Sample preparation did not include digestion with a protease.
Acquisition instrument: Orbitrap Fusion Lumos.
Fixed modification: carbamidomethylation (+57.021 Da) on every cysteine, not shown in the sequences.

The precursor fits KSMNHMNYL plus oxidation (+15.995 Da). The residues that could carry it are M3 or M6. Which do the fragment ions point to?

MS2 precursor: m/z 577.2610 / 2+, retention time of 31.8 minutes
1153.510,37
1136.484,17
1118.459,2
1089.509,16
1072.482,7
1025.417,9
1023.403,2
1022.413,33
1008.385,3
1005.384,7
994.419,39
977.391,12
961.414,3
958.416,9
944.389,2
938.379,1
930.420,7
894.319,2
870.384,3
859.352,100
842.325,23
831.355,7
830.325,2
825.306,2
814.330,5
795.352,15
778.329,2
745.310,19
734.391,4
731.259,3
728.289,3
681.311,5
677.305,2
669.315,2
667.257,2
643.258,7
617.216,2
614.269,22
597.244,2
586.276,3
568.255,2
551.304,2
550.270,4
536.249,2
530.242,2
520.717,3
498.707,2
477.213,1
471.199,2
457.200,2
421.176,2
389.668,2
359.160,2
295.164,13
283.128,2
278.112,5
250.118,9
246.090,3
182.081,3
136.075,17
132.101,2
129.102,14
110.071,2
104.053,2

ion(s): b4 at 477.213, b5 at 614.269 and y5 at 677.305 | fits: M3 | does not fit: M6. The site turns out to be M3: KSM(+15.99)NHMNYL.

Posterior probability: 99%
Fragment ions:
Imm-M	104.053
Imm-H	110.071
y1	132.101
Imm-Y	136.075
int(MN)	246.090
int(NY-CO)	250.118
int(NY)	278.112
y2	295.164
b7-H2O^2	421.176
b4	477.213
b5-CH4SO	550.270
parent-H2O^2	568.255
a5	586.276
b5-NH3	597.244
b5	614.269
y5	677.305
b6-CH4SO	681.311
b6-NH3	728.289
b6	745.310
b7-CH4SO	795.352
a7	831.355
b7-NH3	842.325
b7	859.352
y7	938.379
b8-CH4SO	958.416
y8-CH4SO	961.414
a8	994.419
b8-NH3	1005.384
y8-NH3	1008.385
b8	1022.413
y8	1025.417
parent	1153.510